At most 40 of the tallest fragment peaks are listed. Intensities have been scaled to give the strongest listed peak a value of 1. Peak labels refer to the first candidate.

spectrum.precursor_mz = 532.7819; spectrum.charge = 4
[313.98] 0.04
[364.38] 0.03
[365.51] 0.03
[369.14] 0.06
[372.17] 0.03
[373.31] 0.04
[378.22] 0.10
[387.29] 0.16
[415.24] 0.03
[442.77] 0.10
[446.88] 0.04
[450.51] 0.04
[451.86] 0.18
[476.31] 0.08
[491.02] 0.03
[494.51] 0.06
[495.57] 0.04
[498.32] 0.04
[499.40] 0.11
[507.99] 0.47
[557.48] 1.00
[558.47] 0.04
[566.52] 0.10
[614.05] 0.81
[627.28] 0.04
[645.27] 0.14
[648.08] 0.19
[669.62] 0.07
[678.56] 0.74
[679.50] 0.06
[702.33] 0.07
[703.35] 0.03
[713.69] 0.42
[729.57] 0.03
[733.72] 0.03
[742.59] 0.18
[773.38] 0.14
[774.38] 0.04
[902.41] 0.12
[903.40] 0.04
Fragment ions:
* 729.57 = y6+
* 450.51 = y8++ +AV
* 507.99 = y9++ +D
* 557.48 = y10++ +V
* 614.05 = y11++ +L
* 678.56 = y12++ +E
* 713.69 = y13++ +A
* 742.59 = y14++ +G
* 415.24 = b3+ +[Carbamidomethyl]-GHY
* 645.27 = b5+ +TE
* 702.33 = b6+ +G
* 773.38 = b7+ +A
* 902.41 = b8+ +E
* 451.86 = b8++
* 498.32 = b4-H2O+
* 627.28 = b5-H2O+
* 387.29 = a3+ or b7++
* 703.35 = b6+ isotope
* 774.38 = b7+ isotope
* 903.40 = b8+ isotope
Suggested sequence: [Carbamidomethyl]-GHYTEGAELVDAVLDVVRK
Estimated confidence: likely
Runners-up: GH[Carbamidomethyl]YTEGAELVDAVLDVVRK - unlikely
The doubt is over which residue is modified.

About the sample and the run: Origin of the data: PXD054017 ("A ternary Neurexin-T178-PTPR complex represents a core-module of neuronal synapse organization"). The study's record names Mus musculus and Rattus norvegicus. Sample conditions: material: brain membrane fraction; treatment: affinity purification with anti-NRX1A; method: Orbitrap Elite, CID top10. Protease used: trypsin. Fragment m/z values are accurate only to about 0.5.